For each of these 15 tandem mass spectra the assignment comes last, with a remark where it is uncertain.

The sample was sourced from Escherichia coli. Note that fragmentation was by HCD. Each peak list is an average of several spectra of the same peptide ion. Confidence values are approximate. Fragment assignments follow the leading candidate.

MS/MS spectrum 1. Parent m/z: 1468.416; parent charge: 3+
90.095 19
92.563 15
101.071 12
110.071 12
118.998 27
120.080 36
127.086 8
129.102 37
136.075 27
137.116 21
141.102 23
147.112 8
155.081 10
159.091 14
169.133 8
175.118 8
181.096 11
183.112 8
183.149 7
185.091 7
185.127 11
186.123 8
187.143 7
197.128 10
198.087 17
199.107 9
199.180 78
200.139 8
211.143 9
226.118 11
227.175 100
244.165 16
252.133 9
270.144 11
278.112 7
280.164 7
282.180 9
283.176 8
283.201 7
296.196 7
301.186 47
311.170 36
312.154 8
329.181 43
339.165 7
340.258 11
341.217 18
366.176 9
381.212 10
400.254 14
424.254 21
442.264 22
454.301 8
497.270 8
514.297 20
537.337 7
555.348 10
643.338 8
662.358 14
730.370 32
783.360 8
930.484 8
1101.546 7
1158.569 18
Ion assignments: 147.112 y1, 244.165 y2, 301.186 y3, 400.254 y4, 514.297 y5, 643.338 y6, 730.370 y7, 930.484 y9, 1101.546 y11, 1158.569 y12, 227.175 b2, 340.258 b3, 454.301 b4, 555.348 b5, 129.102 y1-H2O, 283.176 y3-H2O, 497.270 y5-NH3, 537.337 b5-H2O, 199.180 a2, 127.086 internal-GP-CO, 155.081 internal-GP, 181.096 internal-TP-H2O, 185.091 internal-PS, 185.127 internal-LA, 199.107 internal-TP, 252.133 internal-TPA-H2O, 270.144 internal-TPA, 278.112 internal-YN, 282.180 internal-LAP, 311.170 internal-INT-H2O, 329.181 internal-INT, 341.217 internal-LIN, 442.264 internal-LINT, 101.071 Q immonium, 120.080 F immonium, 136.075 Y immonium, 159.091 W immonium
Best match: ILINTPASQGGIGDLYNFKLAPSLTLGC[Carbamidomethyl]GSWGGNSISENVGPK
Assignment confidence: 90%

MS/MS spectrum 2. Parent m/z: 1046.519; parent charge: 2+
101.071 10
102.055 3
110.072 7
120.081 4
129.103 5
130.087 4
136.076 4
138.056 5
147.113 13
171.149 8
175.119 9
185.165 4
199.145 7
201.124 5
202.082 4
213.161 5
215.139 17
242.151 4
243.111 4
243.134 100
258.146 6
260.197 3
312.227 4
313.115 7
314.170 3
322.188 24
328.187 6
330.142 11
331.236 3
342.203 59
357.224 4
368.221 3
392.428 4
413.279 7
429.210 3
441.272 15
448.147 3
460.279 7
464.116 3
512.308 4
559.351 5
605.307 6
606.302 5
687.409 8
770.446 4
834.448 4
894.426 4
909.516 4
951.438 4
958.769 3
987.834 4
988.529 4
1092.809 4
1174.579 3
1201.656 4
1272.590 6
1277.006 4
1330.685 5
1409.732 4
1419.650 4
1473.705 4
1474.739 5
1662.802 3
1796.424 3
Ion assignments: 147.113 y1, 260.197 y2, 331.236 y3, 460.279 y4, 559.351 y5, 687.409 y7, 834.448 y8, 243.134 b2, 342.203 b3, 441.272 b4, 129.103 y1-H2O, 130.087 y1-NH3, 770.446 y8-CH4SO, 988.529 y10-CH4SO, 1174.579 y12-CH4SO, 215.139 a2, 413.279 a4, 171.149 internal-VV-CO, 185.165 internal-VI-CO, 199.145 internal-VV, 213.161 internal-VI, 312.227 internal-VVI, 314.170 internal-EAL, 328.187 internal-EVV, 102.055 E immonium
Best match: IEVVIANN[Deamidated]DAM[Oxidation]AM[Oxidation]GAVEALK
Assignment confidence: 50%
Alternative assignments: IEVVIAN[Deamidated]NDAM[Oxidation]AM[Oxidation]GAVEALK (50%)
The doubt is over which residue is modified.

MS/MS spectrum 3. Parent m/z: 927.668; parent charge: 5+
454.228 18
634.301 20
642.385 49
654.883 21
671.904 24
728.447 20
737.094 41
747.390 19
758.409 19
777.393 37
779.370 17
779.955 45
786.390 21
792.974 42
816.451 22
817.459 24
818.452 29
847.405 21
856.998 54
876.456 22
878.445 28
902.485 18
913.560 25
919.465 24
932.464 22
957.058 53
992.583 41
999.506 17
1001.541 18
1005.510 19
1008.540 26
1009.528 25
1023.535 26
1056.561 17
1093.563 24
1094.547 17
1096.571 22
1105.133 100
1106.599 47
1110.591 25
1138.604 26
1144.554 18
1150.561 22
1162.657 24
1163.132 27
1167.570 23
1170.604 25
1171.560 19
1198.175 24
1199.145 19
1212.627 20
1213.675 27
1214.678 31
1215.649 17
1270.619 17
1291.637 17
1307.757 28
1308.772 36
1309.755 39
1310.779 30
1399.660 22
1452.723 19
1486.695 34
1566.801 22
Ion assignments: 671.904 y12^2, 728.447 y13^2, 792.974 y14^2, 856.998 y15^2, 913.560 y16^2, 957.058 y17^2, 992.583 y18^2, 1105.133 y20^2, 737.094 y20^3, 1162.657 y21^2, 1198.175 y22^2, 634.301 b5, 747.390 b6, 818.452 b7, 1093.563 b10, 1150.561 b11
Best match: INFMQIAAGFGLETC[Carbamidomethyl]DLN[Deamidated]NEADPQASLQEIINRPGPALIHVR
Assignment confidence: 45%
Alternative assignments: INFMQIAAGFGLETC[Carbamidomethyl]DLNN[Deamidated]EADPQASLQEIINRPGPALIHVR (40%)
The doubt is over which residue is modified.

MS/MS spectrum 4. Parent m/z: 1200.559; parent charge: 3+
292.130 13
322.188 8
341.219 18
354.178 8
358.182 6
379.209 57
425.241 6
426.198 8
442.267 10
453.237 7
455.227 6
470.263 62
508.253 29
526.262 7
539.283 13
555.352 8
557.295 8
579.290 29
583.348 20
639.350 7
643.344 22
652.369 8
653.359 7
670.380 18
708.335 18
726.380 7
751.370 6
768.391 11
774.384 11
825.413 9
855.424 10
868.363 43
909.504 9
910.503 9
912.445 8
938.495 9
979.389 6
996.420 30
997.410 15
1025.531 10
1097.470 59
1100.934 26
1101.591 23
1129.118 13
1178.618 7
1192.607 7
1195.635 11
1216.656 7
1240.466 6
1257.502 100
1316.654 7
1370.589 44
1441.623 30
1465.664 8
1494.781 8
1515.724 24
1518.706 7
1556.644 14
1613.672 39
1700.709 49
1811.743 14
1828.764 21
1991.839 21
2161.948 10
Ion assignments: 322.188 y2, 379.209 y3, 508.253 y4, 579.290 y5, 708.335 y6, 868.363 y7, 996.420 y8, 1097.470 y9, 1257.502 y10, 1370.589 y11, 1441.623 y12, 1556.644 y13, 1613.672 y14, 1700.709 y15, 1828.764 y16, 1991.839 y17, 2161.948 y19, 1465.664 y27^2, 341.219 b3, 470.263 b4, 583.348 b5, 670.380 b6, 909.504 b9, 979.389 y8-NH3, 1240.466 y10-NH3, 1811.743 y16-NH3, 453.237 b4-NH3, 652.369 b6-H2O, 653.359 b6-NH3, 1178.618 b12-H2O, 442.267 a4, 555.352 a5, 292.130 internal-YQ, 910.503 b9 13C, 997.410 y8 13C
Best match: IINEISPAAN[Deamidated]TALEGLYQSGDALC[Carbamidomethyl]TQC[Carbamidomethyl]EAEGFR
Assignment confidence: 99%

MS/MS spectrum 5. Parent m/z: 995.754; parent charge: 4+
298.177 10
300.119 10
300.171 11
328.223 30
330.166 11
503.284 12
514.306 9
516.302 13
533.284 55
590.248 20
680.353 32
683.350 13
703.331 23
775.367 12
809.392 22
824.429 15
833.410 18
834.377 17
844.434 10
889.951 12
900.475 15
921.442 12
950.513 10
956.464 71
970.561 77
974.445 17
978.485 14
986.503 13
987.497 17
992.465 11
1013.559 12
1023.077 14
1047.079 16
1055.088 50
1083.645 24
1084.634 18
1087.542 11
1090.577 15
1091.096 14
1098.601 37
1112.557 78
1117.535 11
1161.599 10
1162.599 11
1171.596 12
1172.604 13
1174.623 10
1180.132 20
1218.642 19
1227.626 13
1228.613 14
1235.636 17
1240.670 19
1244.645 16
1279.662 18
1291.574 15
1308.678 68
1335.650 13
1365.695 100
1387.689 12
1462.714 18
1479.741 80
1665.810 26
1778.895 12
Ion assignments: 503.284 y4, 970.561 y8, 1083.645 y9, 900.475 y16^2, 1055.088 y19^2, 1098.601 y20^2, 1180.132 y21^2, 1279.662 y23^2, 1174.623 y32^3, 330.166 b3, 590.248 b5, 703.331 b6, 834.377 b7, 992.465 b9, 1023.077 y19-CH4SO^2, 1235.636 y22-NH3^2, 974.445 b9-H2O, 1291.574 b12-H2O, 298.177 internal-SPL, 1084.634 y9 13C
Best match: ITDEMLMSASETLAQYSPLVLNGEGM[Oxidation]VLPELKDIQK
Assignment confidence: 90%

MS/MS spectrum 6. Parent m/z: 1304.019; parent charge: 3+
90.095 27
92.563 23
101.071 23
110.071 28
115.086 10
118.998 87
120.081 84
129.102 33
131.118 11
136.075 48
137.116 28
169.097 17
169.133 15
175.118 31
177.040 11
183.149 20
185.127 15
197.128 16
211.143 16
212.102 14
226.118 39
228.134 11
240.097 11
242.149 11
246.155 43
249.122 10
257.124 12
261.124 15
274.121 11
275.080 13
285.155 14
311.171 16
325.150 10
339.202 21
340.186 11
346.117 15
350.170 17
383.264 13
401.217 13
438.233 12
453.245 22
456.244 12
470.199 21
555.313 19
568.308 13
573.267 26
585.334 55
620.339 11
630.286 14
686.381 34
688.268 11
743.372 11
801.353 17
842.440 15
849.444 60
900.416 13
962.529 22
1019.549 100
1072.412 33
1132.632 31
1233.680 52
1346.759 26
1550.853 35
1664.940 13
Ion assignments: 175.118 y1, 246.155 y2, 585.334 y5, 686.381 y6, 849.444 y7, 962.529 y8, 1019.549 y9, 1132.632 y10, 1233.680 y11, 1346.759 y12, 1550.853 y14, 274.121 b2, 801.353 b8, 900.416 b9, 568.308 y5-NH3, 183.149 internal-PL-CO, 211.143 internal-PL, 249.122 internal-TF, 257.124 internal-QQ, 275.080 internal-C[Carbamidomethyl]GG, 285.155 internal-NGL, 340.186 internal-PLE, 346.117 internal-C[Carbamidomethyl]GGA, 101.071 Q immonium, 120.081 F immonium, 136.075 Y immonium
Best match: IC[Carbamidomethyl]GGAENVVKTETQQTFVNGLLGFITLGIYTPLEAR
Assignment confidence: 90%

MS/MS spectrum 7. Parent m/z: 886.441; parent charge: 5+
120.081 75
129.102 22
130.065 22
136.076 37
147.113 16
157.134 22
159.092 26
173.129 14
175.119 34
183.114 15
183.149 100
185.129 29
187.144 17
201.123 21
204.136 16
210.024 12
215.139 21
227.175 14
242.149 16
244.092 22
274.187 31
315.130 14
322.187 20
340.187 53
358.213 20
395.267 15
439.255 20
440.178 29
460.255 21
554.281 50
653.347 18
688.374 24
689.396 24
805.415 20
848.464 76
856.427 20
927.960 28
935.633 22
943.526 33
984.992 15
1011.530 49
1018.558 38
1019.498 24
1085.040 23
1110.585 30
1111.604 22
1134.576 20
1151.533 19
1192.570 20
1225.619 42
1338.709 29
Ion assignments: 175.119 y1, 274.187 y2, 460.255 y4, 848.464 y7, 1011.530 y8, 1110.585 y9, 1225.619 y10, 1338.709 y11, 805.415 y14^2, 927.960 y16^2, 1085.040 y19^2, 1134.576 y20^2, 185.129 b2, 395.267 b4, 689.396 b6, 157.134 a2, 242.149 internal-GAL, 244.092 internal-DAG, 315.130 internal-DAGA, 340.187 internal-PIE, 358.213 internal-PIF, 439.255 internal-PIEV, 554.281 internal-PIEVD, 653.347 internal-PIEVDV, 120.081 F immonium, 136.076 Y immonium, 1111.604 y9 13C
Best match: IAPIFFNTM[Oxidation]EDAGALPIEVDVSNLNMGDVIDVYPYKGEVR
Assignment confidence: 90%

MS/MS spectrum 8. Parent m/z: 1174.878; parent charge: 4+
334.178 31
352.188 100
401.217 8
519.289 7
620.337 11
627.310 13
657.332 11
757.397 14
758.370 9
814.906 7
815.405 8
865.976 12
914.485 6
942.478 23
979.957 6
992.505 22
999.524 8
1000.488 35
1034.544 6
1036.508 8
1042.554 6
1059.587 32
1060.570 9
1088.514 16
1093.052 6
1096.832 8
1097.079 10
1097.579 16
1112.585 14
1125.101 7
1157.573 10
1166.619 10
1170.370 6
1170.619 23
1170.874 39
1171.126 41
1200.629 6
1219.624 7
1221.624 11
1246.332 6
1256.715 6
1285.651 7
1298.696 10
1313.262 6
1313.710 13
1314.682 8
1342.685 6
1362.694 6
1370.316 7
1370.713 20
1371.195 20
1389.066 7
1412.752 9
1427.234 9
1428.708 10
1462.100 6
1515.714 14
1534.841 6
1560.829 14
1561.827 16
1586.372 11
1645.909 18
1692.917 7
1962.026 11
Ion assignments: 519.289 y5, 620.337 y6, 757.397 y7, 942.478 y9, 1112.585 y11, 657.332 y13^2, 1428.708 y14, 1515.714 y15, 758.370 y15^2, 814.906 y16^2, 979.957 y19^2, 1036.508 y20^2, 1093.052 y21^2, 1157.573 y22^2, 1221.624 y23^2, 1285.651 y24^2, 1370.713 y26^2, 1427.234 y27^2, 1246.332 y36^3, 1389.066 y41^3, 1412.752 y42^3, 865.976 b18^2, 1256.715 b25^2, 1313.262 b26^2, 1534.841 b30^2, 1166.619 b34^3, 401.217 y4-NH3, 999.524 b11-H2O, 1962.026 b39-NH3^2, 1170.370 parent-H2O^4, 1170.619 parent-NH3^4, 815.405 y16^2 13C, 1170.874 parent-NH3^4 13C, 1171.126 parent-NH3^4 13C2, 1371.195 y26^2 13C
Best match: ISIFAGQSGVGKSSLLNALLGLQKEILTNDISDNSGLGQHTTTAAR
Assignment confidence: 90%

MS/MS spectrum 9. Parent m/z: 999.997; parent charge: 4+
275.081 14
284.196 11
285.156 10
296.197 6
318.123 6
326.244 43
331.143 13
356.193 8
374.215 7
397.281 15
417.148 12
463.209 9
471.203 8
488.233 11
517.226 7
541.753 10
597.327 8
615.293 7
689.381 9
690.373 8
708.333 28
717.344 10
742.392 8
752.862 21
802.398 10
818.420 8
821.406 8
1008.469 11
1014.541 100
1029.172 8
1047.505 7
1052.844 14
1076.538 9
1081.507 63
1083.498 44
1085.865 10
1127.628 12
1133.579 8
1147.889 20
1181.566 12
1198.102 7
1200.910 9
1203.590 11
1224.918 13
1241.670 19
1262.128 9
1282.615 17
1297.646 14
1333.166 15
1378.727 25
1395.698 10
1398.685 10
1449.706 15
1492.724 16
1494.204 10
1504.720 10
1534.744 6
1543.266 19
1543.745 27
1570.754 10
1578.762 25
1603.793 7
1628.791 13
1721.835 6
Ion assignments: 463.209 y3, 689.381 y5, 818.420 y6, 1014.541 y8, 1127.628 y9, 1241.670 y10, 1378.727 y11, 1076.538 y17^2, 1262.128 y20^2, 1297.646 y21^2, 1333.166 y22^2, 1398.685 y23^2, 1492.724 y25^2, 1029.172 y26^3, 1578.762 y27^2, 1052.844 y27^3, 1085.865 y28^3, 1200.910 y32^3, 326.244 b3, 397.281 b4, 742.392 b8, 1603.793 b17, 318.123 y2-NH3, 802.398 y13-H2O^2, 1534.744 y26-NH3^2, 275.081 internal-C[Carbamidomethyl]GG, 284.196 internal-IVA, 285.156 internal-GGAV, 331.143 internal-VAC[Carbamidomethyl], 690.373 y5 13C
Best match: IIVAC[Carbamidomethyl]GGAVATSTMAAEEIKELC[Carbamidomethyl]QN[Deamidated]HNIPVELIQC[Carbamidomethyl]R
Assignment confidence: 98%

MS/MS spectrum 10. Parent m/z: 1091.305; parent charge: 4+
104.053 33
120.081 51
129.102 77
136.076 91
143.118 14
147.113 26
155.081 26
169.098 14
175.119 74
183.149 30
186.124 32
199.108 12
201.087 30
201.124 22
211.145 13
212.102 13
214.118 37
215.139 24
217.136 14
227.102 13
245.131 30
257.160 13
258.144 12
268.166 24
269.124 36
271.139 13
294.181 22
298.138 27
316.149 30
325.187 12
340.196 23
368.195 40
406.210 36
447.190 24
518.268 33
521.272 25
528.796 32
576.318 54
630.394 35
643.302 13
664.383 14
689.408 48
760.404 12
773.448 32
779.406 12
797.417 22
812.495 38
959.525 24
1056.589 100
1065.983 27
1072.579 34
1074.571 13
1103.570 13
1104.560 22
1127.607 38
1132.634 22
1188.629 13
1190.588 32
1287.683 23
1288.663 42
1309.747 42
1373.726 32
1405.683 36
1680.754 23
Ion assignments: 147.113 y1, 406.210 y3, 576.318 y5, 689.408 y6, 959.525 y9, 1056.589 y10, 528.796 y10^2, 1127.607 y11, 773.448 b7, 1074.571 b10, 1188.629 b11, 1287.683 b12, 129.102 y1-H2O, 257.160 y2-H2O, 258.144 y2-NH3, 268.166 internal-VAP, 269.124 internal-PGN, 271.139 internal-GNV, 298.138 internal-VES-H2O, 316.149 internal-VES, 325.187 internal-VAPG, 368.195 internal-PGNV, 447.190 internal-AM[Oxidation]VE, 104.053 M immonium, 120.081 F immonium
Best match: KFGVEVIAETNVPLDPN[Deamidated]VHQAIAM[Oxidation]VESDDVAPGNVLGIMQK
Assignment confidence: 75%
Alternative assignments: KFGVEVIAETN[Deamidated]VPLDPNVHQAIAM[Oxidation]VESDDVAPGNVLGIMQK (15%)
The doubt is over which residue is modified.

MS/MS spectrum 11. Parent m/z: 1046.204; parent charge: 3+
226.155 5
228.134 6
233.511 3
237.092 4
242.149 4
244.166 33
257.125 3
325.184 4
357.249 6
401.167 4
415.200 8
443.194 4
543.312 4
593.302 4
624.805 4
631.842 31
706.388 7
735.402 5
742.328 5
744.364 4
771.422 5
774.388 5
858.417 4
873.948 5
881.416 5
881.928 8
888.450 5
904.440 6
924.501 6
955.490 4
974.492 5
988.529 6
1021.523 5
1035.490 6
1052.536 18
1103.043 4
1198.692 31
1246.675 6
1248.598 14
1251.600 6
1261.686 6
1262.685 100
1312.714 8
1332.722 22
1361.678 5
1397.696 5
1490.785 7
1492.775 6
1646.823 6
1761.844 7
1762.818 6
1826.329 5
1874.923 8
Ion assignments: 244.166 y2, 357.249 y3, 735.402 y6, 1052.536 y9, 1262.685 y11, 631.842 y11^2, 1490.785 y13, 888.450 y16^2, 543.312 b5, 904.440 b8, 1035.490 b9, 1248.598 b11, 624.805 b11^2, 1361.678 b12, 774.388 b14^2, 1646.823 b15, 1761.844 b16, 881.416 b16^2, 1874.923 b17, 226.155 y2-H2O, 1198.692 y11-CH4SO, 228.134 internal-NL, 401.167 internal-EGVD, 415.200 internal-PLGM[Oxidation], 881.928 b16^2 13C
Best match: IKN[Deamidated]SVETMMVNLEGVDIPLGM[Oxidation]ISQYLPK
Assignment confidence: 90%

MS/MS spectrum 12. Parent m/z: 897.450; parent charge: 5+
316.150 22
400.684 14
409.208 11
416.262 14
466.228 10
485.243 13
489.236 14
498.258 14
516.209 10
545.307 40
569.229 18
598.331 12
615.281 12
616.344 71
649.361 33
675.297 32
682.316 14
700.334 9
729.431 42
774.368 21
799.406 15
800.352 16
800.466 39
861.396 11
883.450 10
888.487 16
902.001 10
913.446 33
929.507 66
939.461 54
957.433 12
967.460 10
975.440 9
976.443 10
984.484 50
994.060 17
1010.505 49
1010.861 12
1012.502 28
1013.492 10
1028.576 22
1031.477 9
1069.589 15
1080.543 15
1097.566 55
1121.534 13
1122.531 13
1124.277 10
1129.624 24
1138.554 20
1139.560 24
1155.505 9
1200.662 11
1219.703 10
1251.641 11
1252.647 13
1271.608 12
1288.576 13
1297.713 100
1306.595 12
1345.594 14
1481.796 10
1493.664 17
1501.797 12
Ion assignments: 416.262 y3, 545.307 y4, 616.344 y5, 729.431 y6, 800.466 y7, 929.507 y8, 1028.576 y9, 1129.624 y10, 1200.662 y11, 1297.713 y12, 649.361 y12^2, 1501.797 y14, 700.334 b7, 799.406 b8, 913.446 b9, 984.484 b10, 1097.566 b11, 598.331 y5-H2O, 967.460 b10-NH3, 1080.543 b11-NH3, 489.236 internal-PLYD, 498.258 internal-PATVE, 516.209 internal-PASME, 615.281 internal-PASMEV, 675.297 internal-PLYDAD
Best match: IAPASMEVNALPSIADIPLYDADVQQ[Deamidated]EEGFPATVEALAEQIR
Assignment confidence: 45%
Alternative assignments: IAPASMEVNALPSIADIPLYDADVQ[Deamidated]QEEGFPATVEALAEQIR (40%)
The doubt is over which residue is modified.

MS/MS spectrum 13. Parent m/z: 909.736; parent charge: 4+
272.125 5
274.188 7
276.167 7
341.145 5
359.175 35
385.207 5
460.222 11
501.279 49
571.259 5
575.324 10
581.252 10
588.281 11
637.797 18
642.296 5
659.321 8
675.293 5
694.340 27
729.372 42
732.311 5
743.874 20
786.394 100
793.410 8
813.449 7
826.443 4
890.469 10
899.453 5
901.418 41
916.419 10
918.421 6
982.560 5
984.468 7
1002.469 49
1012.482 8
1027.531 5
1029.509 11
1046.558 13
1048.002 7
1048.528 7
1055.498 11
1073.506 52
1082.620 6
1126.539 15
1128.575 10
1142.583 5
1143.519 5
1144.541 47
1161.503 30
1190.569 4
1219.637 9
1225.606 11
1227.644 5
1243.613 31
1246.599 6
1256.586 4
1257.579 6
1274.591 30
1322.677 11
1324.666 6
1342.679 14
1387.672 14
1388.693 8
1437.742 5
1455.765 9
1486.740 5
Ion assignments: 575.324 y5, 890.469 y8, 1046.558 y10, 1082.620 b10, 982.560 y10-CH4SO
Best match: ITLQN[Deamidated]GKLNVPENPIIPYIEGDGIGVDVTPAM[Oxidation]LK
Assignment confidence: 45%
Alternative assignments: ITLQNGKLN[Deamidated]VPENPIIPYIEGDGIGVDVTPAM[Oxidation]LK (10%); ITLQNGKLNVPEN[Deamidated]PIIPYIEGDGIGVDVTPAM[Oxidation]LK (5%)
The doubt is over which residue is modified.

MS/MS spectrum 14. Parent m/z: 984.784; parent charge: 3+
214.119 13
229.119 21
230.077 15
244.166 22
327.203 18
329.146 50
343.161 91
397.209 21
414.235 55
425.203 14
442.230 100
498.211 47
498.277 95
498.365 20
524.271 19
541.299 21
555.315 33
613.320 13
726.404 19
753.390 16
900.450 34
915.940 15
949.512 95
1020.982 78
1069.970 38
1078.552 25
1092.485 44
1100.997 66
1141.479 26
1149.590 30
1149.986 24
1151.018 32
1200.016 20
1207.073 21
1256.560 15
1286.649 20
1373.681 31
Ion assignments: 753.390 y7, 949.512 y9, 1078.552 y10, 1149.590 y11, 1286.649 y12, 1373.681 y13, 1069.970 y19^2, 1149.986 y20^2, 229.119 b2, 343.161 b3, 442.230 b4, 555.315 b5, 1020.982 y19-H3PO4^2, 1100.997 y20-H3PO4^2, 1141.479 y20-NH3^2, 1207.073 y22-H3PO4^2, 425.203 b4-NH3, 414.235 a4, 214.119 internal-NV, 230.077 internal-DN, 327.203 internal-NVL, 329.146 internal-DNV, 397.209 internal-AEPV, 498.211 internal-C[Carbamidomethyl]ISH
Best match: IDNVLVC[Carbamidomethyl]PNS[Phospho]NC[Carbamidomethyl]ISHAEPVSSSFAVR
Assignment confidence: 80%
Alternative assignments: IDNVLVC[Carbamidomethyl]PNSNC[Carbamidomethyl]IS[Phospho]HAEPVSSSFAVR (10%)
The doubt is over which residue is modified.

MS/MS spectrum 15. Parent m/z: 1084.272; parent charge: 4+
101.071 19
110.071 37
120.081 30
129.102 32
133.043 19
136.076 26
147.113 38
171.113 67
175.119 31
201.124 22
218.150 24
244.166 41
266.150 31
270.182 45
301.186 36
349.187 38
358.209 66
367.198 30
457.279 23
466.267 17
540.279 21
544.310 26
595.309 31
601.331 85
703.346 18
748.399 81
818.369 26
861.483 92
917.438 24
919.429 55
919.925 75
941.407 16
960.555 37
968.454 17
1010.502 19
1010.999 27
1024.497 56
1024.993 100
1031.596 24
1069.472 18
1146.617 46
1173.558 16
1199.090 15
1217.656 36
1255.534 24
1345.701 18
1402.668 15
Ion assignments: 147.113 y1, 244.166 y2, 301.186 y3, 358.209 y4, 457.279 y5, 544.310 y6, 601.331 y7, 748.399 y8, 861.483 y9, 960.555 y10, 1031.596 y11, 1146.617 y12, 1217.656 y13, 1345.701 y14, 540.279 b5, 703.346 b6, 818.369 b7, 917.438 b8, 1173.558 b12, 919.925 b18^2, 968.454 b19^2, 1024.993 b20^2, 129.102 y1-H2O, 1199.090 b24-H2O^2, 171.113 internal-AV, 201.124 internal-TV, 266.150 internal-PPA, 367.198 internal-PPAT, 466.267 internal-PPATV, 595.309 internal-PPATVE, 101.071 Q immonium, 110.071 H immonium, 120.081 F immonium, 133.043 C(cam) immonium, 136.076 Y immonium
Best match: ITTSHYDVGGAAIDN[Deamidated]HGQPLPPATVEGC[Carbamidomethyl]EQADAVLFGSVGGPK
Assignment confidence: 99%